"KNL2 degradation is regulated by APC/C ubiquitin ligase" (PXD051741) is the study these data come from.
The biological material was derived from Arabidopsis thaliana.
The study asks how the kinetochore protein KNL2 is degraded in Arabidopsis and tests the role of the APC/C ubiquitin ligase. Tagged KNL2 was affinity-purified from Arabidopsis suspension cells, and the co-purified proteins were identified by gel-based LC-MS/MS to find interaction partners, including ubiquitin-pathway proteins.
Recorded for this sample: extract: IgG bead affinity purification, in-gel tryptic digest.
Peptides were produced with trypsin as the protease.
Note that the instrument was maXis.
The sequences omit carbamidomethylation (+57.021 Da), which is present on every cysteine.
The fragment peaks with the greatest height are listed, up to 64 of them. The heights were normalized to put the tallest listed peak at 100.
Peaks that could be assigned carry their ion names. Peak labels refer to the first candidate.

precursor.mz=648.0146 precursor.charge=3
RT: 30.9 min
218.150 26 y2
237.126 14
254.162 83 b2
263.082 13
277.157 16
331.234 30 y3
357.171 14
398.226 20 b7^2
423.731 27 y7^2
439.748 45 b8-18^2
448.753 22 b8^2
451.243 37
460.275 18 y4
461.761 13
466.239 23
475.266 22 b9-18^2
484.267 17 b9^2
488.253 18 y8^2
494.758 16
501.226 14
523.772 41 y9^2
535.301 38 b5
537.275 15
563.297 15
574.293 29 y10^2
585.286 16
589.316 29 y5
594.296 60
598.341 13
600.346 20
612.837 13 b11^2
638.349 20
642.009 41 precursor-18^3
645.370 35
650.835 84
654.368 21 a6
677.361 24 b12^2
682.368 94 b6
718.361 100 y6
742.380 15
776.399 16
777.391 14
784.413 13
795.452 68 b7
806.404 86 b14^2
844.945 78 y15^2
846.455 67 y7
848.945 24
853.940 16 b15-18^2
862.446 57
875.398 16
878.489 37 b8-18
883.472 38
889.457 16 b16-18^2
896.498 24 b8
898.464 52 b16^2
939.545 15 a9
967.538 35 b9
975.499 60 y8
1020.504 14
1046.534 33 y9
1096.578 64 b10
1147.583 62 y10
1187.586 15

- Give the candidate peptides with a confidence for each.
  1. PRPPSFLTAEKEEEIAK (confidence 0.99)

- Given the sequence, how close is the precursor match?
  Against the calculated m/z of 648.0142, the error is +0.6 ppm.

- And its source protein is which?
  Eukaryotic translation initiation factor 3 subunit B (TIF3B1, Q9C5Z1), residues 606 to 622 (other genes whose proteins hold it: 2).